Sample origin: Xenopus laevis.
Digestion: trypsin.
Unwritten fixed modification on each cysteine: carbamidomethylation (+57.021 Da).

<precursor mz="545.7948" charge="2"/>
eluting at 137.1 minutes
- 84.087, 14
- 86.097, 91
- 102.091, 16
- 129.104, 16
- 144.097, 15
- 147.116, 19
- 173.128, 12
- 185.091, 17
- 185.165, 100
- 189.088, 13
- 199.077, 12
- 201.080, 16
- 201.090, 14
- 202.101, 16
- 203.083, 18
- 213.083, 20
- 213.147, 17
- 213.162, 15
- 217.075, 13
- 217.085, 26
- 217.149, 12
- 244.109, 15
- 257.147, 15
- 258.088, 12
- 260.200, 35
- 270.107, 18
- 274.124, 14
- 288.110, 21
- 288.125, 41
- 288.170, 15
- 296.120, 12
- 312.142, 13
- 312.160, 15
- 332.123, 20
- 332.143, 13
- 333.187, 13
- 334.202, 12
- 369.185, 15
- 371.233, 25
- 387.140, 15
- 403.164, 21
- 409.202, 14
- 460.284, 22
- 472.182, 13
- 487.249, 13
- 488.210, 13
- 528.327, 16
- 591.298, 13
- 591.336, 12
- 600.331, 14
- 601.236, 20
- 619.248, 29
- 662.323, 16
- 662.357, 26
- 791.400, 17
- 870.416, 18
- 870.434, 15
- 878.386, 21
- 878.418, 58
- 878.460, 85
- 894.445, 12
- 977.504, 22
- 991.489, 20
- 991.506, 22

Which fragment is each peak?
L/I immonium: 86.097
y1-H2O: 129.104
y1: 147.116
a2: 185.165
b2: 213.162
y2: 260.200
SEA-H2O internal: 270.107
AMA internal: 274.124
SEA internal: 288.125
y3-H2O: 371.233
EAMA internal: 403.164
y4: 460.284
y5: 591.336
y6: 662.357
y7: 791.400
y8: 878.418
y9: 977.504

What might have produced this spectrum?
LVSEAMAELK, probability 99%

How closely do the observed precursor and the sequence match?
theoretical_mz=545.7943; error=+1.0 ppm.

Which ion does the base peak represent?
For m/z 185.165, the assignment is a2: the first 2 residues (LV), charge 1+, minus CO.